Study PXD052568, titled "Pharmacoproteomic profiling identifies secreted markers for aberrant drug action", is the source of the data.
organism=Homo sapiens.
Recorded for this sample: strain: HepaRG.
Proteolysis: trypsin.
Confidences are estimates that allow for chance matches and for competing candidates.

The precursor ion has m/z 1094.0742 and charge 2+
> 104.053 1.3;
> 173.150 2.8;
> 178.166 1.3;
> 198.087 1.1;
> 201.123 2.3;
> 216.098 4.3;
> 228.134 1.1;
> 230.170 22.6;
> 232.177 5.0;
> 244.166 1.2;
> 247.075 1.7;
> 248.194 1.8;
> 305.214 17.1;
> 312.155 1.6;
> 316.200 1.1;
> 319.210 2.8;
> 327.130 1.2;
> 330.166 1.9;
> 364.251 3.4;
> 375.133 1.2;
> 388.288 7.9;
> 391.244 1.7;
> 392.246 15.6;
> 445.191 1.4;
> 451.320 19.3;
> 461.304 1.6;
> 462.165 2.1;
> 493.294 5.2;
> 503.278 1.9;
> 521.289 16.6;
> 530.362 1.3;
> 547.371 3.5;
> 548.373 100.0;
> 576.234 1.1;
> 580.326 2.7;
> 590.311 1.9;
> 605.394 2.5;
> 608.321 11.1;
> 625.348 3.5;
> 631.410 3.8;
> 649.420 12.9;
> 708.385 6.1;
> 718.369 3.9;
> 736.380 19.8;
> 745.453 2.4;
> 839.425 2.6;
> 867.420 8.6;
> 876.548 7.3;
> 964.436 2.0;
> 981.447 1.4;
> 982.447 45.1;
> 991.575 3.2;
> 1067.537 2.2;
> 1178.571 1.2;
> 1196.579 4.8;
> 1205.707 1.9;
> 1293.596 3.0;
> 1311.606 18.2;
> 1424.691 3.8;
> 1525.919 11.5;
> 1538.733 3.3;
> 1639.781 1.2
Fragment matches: 451.320 is y1 +K(+304.21); 548.373 is y2 +P; 649.420 is y3 +T; 876.548 is y5 +IN; 991.575 is y6 +D; 1205.707 is y8 +IT; 392.246 is b1 +(+304.21)-S; 521.289 is b2 +E; 608.321 is b3 +S; 736.380 is b4 +Q; 867.420 is b5 +M; 982.447 is b6 +D; 1196.579 is b8 +IT; 1311.606 is b9 +D; 1424.691 is b10 +I; 1538.733 is b11 +N; 1639.781 is b12 +T; 530.362 is y2-H2O; 631.410 is y3-H2O; 745.453 is y4-H2O; 503.278 is b2-H2O; 590.311 is b3-H2O; 718.369 is b4-H2O; 964.436 is b6-H2O; 1178.571 is b8-H2O; 1293.596 is b9-H2O; 364.251 is a1; 493.294 is a2; 580.326 is a3; 708.385 is a4; 839.425 is a5; 198.087 is SQ-H2O internal; 216.098 is SQ internal; 228.134 is IN internal; 247.075 is MD internal; 312.155 is DIT-H2O internal; 330.166 is DIT internal; 375.133 is QMD internal; 445.191 is DITD internal; 462.165 is SQMD internal; 104.053 is M immonium; 305.214 is whole tag
ID: (+304.21)-SESQMDITDINTPK(+304.21)
Confidence: 99%
Chemical formula: C80[13C]14H157N19[15N]4O33S
Theoretical neutral mass: 2186.1386 Da
Error: -2.2 ppm
Explained intensity: 82%
Taxon: Homo sapiens
Residues the ladder does not order: I7-T8